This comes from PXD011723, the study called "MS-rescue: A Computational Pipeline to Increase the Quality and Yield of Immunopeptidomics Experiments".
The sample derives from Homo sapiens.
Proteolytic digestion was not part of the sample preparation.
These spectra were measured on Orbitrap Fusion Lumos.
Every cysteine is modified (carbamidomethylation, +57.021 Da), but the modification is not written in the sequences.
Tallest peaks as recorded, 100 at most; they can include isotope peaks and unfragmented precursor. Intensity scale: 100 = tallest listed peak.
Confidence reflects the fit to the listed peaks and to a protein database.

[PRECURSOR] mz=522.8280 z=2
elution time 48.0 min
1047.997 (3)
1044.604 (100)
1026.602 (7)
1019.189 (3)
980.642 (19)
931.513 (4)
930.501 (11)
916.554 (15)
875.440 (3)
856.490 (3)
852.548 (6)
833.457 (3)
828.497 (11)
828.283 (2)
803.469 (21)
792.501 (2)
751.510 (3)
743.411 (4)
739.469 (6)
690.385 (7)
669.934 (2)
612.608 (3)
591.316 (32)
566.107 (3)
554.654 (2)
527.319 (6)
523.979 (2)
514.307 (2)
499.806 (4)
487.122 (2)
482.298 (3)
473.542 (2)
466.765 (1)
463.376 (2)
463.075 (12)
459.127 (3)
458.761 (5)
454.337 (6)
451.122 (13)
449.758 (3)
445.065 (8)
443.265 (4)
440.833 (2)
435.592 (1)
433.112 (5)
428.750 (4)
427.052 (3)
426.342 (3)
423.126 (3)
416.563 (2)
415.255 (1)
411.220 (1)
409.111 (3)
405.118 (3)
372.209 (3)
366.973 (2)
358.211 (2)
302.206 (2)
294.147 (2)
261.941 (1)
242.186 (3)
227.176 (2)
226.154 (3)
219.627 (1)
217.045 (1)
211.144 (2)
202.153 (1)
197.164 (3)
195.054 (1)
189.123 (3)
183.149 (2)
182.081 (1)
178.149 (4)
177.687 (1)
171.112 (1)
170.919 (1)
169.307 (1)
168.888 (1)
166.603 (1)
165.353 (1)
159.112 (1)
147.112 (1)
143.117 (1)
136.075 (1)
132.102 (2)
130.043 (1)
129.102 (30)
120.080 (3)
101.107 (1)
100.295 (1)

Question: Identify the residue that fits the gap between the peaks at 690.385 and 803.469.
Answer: The interval measures 113.084 and matches leucine or isoleucine (L/I), residue mass 113.084.

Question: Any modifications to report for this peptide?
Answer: Yes, this peptide carries oxidation on M8.

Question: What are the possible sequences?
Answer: {"KLLVPSLM(ox)K": "almost certain"}

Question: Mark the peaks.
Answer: 591.32 [y5]; 129.10 [y1-H2O]; 803.47 [y7]; 916.55 [y8]; 690.39 [y6]; 527.32 [y5-CH4SO]; 739.47 [y7-CH4SO]; 454.34 [b4]; 242.19 [b2]; 751.51 [b7]; 426.34 [a4]; 294.15 [y2]; 147.11 [y1]; 101.11 [a1]

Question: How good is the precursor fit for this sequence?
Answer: The mass error is +0.2 ppm, as the calculated m/z is 522.8279.

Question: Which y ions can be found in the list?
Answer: y1, y2, y5, y6, y7 and y8.

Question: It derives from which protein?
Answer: Ubiquitin conjugation factor E4 B (UBE4B, O95155), residues 964 to 972.

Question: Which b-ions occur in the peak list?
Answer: b2, b4 and b7.